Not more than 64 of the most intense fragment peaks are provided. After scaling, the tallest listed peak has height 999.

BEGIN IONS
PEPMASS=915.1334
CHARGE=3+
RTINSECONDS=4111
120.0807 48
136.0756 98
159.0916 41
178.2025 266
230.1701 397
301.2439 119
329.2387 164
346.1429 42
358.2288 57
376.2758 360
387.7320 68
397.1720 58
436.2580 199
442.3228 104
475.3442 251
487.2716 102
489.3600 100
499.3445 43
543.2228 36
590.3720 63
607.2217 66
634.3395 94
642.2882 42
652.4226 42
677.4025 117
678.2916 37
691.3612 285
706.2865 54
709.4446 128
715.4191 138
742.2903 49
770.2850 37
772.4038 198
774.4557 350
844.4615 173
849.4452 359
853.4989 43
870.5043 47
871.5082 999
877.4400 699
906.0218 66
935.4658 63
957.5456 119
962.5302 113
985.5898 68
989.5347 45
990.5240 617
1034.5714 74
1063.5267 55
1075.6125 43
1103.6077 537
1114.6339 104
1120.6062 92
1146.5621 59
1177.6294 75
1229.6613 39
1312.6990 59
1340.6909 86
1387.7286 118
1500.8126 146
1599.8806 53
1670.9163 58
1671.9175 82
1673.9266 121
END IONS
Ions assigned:
y6: 871.5082
b5: 877.4400
b6: 990.5240
b7: 1103.6077
cleaved tag: 230.1701
y1: 376.2758
a5: 849.4452
y5: 774.4557
b4: 691.3612
y2: 475.3442
y6++: 436.2580
y4: 677.4025
a6: 962.5302
b2: 487.2716
imm. Y: 136.0756
b3: 634.3395
y7: 1034.5714
y5++: 387.7320
internal PTM[+15.9949]M[+15.9949]N: 607.2217
y3: 590.3720
internal PPSD: 397.1720
b1: 358.2288
imm. F: 120.0807
a7: 1075.6125
y6-H2O: 853.4989
internal PTM[+15.9949]: 346.1429
imm. W: 159.0916
internal PTM[+15.9949]M[+15.9949]NY: 770.2850
Potential peptides:
1. [+229.1629]-QEFGWILPTM[+15.9949]M[+15.9949]NYPPSDVK[+229.1629]: confident, 99%
Modifications: a TMT 6/10/11-plex tag on the N-terminus, oxidation on M10, oxidation on M11 and a TMT 6/10/11-plex tag on K19
Formula: C120[13C]8H193N25[15N]2O35S2
Precursor error: -0.7 ppm
Bond coverage: 14 of 18
Taxon: Mus musculus

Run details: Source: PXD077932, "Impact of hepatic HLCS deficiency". Sample from Mus musculus. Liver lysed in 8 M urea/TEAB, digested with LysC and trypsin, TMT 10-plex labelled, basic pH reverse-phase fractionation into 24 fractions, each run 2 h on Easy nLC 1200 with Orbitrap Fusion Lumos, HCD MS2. Digestion of the proteins employed trypsin. Fragment spectra were generated by HCD and measured on Orbitrap Fusion Lumos.